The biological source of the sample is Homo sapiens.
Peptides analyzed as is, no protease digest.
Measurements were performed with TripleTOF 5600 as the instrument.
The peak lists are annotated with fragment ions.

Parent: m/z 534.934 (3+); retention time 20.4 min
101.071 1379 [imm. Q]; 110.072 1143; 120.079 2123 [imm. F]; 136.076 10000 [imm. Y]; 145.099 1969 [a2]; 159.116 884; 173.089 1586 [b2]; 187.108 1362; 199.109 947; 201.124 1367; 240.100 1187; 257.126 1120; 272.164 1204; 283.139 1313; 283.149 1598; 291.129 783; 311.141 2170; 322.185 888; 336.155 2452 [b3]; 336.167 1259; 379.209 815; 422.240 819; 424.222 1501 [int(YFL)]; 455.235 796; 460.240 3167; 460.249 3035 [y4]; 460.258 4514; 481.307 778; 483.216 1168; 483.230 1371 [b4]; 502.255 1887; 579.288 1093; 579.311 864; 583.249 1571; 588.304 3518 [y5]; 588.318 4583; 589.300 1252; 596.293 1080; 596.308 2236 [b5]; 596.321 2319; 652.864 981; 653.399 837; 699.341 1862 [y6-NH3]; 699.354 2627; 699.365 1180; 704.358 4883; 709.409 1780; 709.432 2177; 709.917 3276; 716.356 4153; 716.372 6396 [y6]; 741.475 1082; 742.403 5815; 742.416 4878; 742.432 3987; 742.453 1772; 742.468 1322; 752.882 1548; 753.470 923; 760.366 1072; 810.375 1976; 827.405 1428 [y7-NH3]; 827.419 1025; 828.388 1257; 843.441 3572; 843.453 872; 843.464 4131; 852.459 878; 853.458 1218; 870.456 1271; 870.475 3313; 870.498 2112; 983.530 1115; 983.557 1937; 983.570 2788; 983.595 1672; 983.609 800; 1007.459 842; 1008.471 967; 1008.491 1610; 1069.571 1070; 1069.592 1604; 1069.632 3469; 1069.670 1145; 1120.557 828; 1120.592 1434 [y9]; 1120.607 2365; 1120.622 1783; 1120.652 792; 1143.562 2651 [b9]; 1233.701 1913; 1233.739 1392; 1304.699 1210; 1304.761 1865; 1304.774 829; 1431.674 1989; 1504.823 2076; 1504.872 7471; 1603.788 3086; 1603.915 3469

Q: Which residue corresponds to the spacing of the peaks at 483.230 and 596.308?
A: The gap amounts to 113.078; the matching residue is leucine or isoleucine (L/I) at residue mass 113.084.

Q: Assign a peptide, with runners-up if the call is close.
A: TAYFLYQQQGRLD
How sure: 0.99

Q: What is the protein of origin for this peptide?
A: HLA class II histocompatibility antigen gamma chain (CD74, P04233), residues 67 to 79.

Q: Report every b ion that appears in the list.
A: b2, b3, b4, b5 and b9.

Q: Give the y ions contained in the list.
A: y4, y5, y6 and y9.

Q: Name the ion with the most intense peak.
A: m/z 136.076 is assigned as imm. Y, that is, the immonium ion of tyrosine.